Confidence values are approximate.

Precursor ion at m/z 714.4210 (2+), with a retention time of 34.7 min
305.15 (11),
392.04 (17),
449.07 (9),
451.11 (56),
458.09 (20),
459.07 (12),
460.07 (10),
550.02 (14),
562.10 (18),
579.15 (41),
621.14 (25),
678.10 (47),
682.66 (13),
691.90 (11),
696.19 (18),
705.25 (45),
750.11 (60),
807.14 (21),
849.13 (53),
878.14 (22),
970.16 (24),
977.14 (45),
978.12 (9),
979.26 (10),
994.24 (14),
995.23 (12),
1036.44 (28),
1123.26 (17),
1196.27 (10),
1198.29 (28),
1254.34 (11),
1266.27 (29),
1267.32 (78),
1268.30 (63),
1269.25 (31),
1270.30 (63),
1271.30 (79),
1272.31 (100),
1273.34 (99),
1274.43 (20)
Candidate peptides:
  [TMTpro]-SGTAEVQK[TMTpro] (confidence 99%)
Modified residues: a TMTpro tag on the N-terminus and a TMTpro tag on K8; Calculated monoisotopic mass: 1426.8277 Da; Error: -0.2 ppm; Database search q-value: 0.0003; Observed mass: 1426.827 Da; Residues whose order the peaks leave open: none
Ions assigned: b1 at 392.04, b2 at 449.07, y1 at 451.11, b3 at 550.02, y2-NH3 at 562.10, y2 at 579.15, b4 at 621.14, y3 at 678.10, p-H2O^2 at 705.25, b5 at 750.11, y4 at 807.14, b6 at 849.13, y5 at 878.14, b7 at 977.14, b7 13C at 978.12, y6 at 979.26, y7 at 1036.44

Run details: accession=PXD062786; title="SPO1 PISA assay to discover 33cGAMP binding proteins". The sample material stems from Bacillus phage SPO1. The sample: material: phage-infected cell lysate; extract: soluble protein after heat treatment (PISA); multiplexed conditions: buffer control, 3′3′-cGAMP 200 µM, 3′3′-cGG 200 µM; heat gradient 48–58 °C. The proteins underwent trypsin digestion. The fragmentation method was CID, and the measurements were made on Orbitrap Eclipse. Fragment tolerance: 0.5 m/z.